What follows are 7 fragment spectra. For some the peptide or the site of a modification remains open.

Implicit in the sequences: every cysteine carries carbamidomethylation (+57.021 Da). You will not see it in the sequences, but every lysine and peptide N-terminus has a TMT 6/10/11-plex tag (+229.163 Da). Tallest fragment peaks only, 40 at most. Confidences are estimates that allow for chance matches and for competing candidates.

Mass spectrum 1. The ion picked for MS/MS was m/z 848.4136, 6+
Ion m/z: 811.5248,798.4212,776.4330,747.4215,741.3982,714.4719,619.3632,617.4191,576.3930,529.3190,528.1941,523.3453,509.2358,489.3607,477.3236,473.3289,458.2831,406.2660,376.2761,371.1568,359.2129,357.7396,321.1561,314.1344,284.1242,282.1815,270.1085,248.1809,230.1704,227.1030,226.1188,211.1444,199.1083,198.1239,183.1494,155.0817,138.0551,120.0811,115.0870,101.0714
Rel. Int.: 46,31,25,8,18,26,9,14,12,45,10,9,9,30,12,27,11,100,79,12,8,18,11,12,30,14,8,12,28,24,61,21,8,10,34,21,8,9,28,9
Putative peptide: no confident match

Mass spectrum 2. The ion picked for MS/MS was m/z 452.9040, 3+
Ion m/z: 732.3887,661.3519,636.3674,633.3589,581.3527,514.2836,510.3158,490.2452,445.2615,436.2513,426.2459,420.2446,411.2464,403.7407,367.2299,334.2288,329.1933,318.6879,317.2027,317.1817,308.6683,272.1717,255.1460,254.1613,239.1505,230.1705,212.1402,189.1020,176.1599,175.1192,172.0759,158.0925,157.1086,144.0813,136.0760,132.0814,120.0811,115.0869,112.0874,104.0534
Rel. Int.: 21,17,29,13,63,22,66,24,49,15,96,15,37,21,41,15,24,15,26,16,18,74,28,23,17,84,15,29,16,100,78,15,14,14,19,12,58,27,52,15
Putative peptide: SQS[Phospho]FAVRPR
Reliability: 0.98
Cleavages seen: 4 of 8
Peak identities: 112.09 = Imm-R-NH3 | 120.08 = Imm-F | 157.11 = y1-H2O | 158.09 = y1-NH3 | 175.12 = y1 | 230.17 = intact tag | 254.16 = y2-H2O | 255.15 = y2-NH3 | 272.17 = y2 | 317.20 = b1 | 411.25 = y3-NH3 | 420.24 = prec-H3PO4+++ | 445.26 = b2 | 510.32 = y4-NH3 | 514.28 = b3-H3PO4 | 581.35 = y5-NH3 | 661.35 = b4-H3PO4 | 732.39 = b5-H3PO4

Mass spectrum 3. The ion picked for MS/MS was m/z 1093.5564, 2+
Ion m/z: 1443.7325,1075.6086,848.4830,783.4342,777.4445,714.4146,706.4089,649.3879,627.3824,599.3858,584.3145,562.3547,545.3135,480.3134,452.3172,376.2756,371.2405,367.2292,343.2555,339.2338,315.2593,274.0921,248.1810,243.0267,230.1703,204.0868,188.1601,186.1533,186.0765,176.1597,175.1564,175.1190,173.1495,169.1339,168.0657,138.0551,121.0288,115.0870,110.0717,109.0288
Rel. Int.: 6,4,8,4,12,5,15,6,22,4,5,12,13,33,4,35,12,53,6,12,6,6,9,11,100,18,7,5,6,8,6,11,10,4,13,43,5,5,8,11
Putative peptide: HLFSS[Phospho]TENLAAGSWK
Reliability: 0.75
Close rivals: HLFSST[Phospho]ENLAAGSWK (0.20)
Positional isomers that this scan does not fully resolve.
Peak identities, assuming the first: 110.07 = Imm-H | 230.17 = intact tag | 339.23 = a1 | 367.23 = b1 | 376.28 = y1 | 452.32 = a2 | 480.31 = b2 | 562.35 = y2 | 599.39 = a3 | 627.38 = b3 | 649.39 = y3 | 706.41 = y4 | 714.41 = b4 | 777.44 = y5 | 783.43 = b5-H3PO4 | 848.48 = y6 | 1075.61 = y8

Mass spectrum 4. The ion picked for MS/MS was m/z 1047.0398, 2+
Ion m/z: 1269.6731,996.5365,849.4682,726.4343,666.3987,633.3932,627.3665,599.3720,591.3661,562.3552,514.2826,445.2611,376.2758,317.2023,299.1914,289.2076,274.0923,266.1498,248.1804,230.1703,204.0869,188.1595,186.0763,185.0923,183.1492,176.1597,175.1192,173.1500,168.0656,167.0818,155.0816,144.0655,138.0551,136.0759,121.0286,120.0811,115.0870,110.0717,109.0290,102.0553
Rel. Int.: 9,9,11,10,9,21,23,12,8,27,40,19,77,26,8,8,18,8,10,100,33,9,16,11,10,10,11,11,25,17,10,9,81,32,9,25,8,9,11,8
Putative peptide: SQS[Phospho]IVSSVFSEAWK
Reliability: 0.99
Cleavages seen: 8 of 13
Peak identities: 102.06 = Imm-E | 120.08 = Imm-F | 230.17 = intact tag | 289.21 = a1 | 317.20 = b1 | 376.28 = y1 | 445.26 = b2 | 514.28 = b3-H3PO4 | 562.36 = y2 | 627.37 = b4-H3PO4 | 633.39 = y3 | 726.43 = b5-H3PO4 | 849.47 = y5 | 996.54 = y6 | 1269.67 = y9

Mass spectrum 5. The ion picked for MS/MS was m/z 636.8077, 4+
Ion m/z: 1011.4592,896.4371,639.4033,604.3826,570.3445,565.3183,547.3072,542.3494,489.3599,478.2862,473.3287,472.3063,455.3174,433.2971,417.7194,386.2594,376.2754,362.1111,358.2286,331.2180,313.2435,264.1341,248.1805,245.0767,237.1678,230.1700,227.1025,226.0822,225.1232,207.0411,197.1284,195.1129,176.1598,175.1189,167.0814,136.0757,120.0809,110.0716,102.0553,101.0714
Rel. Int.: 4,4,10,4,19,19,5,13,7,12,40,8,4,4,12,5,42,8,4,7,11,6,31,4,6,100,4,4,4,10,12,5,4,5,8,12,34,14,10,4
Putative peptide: no peptide assigned

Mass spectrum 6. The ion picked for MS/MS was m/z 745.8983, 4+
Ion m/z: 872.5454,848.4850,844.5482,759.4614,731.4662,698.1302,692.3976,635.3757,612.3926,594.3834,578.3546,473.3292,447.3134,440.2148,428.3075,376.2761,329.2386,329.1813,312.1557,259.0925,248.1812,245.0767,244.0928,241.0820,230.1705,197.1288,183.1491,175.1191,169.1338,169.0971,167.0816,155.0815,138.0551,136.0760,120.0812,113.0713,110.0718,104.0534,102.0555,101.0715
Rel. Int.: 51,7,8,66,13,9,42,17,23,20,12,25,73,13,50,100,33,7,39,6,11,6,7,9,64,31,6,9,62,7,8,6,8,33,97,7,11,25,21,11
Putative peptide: unassigned

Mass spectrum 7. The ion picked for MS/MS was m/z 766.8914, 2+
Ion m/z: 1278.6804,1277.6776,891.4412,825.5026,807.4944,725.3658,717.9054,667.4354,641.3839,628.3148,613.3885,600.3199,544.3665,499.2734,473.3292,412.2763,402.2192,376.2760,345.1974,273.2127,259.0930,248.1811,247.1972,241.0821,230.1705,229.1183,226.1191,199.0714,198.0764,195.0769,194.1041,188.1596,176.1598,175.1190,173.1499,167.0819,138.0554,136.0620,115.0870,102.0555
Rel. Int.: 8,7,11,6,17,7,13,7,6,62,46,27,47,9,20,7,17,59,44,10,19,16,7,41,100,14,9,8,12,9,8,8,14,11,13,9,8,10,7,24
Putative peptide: DGPEPPS[Phospho]PAK
Reliability: 0.99
Cleavages seen: 7 of 9
Peak identities: 102.06 = Imm-E | 230.17 = intact tag | 345.20 = b1 | 376.28 = y1 | 402.22 = b2 | 499.27 = b3 | 544.37 = y3 | 600.32 = a4 | 613.39 = y4-H3PO4 | 628.31 = b4 | 717.91 = prec-H3PO4++ | 725.37 = b5 | 807.49 = y6-H3PO4 | 891.44 = b7-H3PO4

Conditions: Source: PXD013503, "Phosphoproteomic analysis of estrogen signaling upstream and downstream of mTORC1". Taxonomy: Homo sapiens. Cells digested with trypsin, TMT-labelled, phosphopeptide-enriched and fractionated; LC-MS/MS on a Q Exactive. What were the spectra measured on? Q Exactive.